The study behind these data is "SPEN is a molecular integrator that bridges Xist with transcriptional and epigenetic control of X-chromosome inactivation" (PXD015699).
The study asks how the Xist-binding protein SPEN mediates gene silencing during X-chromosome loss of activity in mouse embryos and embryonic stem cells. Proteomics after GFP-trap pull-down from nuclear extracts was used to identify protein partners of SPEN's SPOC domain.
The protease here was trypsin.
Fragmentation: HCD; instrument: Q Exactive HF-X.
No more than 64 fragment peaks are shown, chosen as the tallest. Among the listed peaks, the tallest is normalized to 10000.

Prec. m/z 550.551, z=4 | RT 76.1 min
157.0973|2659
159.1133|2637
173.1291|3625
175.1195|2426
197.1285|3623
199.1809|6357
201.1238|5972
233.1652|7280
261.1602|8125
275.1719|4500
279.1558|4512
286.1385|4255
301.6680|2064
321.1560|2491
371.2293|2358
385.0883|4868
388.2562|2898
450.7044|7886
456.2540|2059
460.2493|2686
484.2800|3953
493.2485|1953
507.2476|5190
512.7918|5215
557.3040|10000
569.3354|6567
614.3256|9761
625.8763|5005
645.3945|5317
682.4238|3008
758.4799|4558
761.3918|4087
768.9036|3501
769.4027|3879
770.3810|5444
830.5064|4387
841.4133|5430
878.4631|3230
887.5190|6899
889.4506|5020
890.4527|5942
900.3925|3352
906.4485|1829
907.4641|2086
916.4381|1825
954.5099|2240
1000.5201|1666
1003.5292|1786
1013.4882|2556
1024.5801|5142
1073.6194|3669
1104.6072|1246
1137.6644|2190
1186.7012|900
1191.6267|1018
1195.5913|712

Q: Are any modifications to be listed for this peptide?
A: The answer is no.

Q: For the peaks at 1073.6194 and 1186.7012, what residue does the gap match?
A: Observed difference: 113.0818. Matching residue: leucine or isoleucine (L/I). Residue mass: 113.0841.

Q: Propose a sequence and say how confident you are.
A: PSFTHAMQLLSVEIEKIQK
How sure: 0.99
Alternative assignments: none found

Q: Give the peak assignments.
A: 450.7044 (b8++) | 887.5190 (y7) | 645.3945 (y5) | 507.2476 (b9++) | 758.4799 (y6) | 275.1719 (y2) | 769.4027 (b14-H2O++ isotope) | 1073.6194 (y9) | 768.9036 (b14-H2O++) | 388.2562 (y3) | 157.0973 (a2) | 1013.4882 (b9) | 321.1560 (b6++) | 371.2293 (y3-NH3) | 954.5099 (b17-NH3++) | 1186.7012 (y10) | 1195.5913 (b11-H2O)

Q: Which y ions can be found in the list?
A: y2, y3, y5, y6, y7, y9 and y10.

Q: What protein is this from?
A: KH domain-containing, RNA-binding, signal transduction-associated protein 1 (Khdrbs1, Q60749), residues 116 to 134.

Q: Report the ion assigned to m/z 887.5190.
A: The annotation at m/z 887.5190 is y7, which stands for the last 7 residues (EIEKIQK), charge 1+.

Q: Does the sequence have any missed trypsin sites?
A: 1: after K16.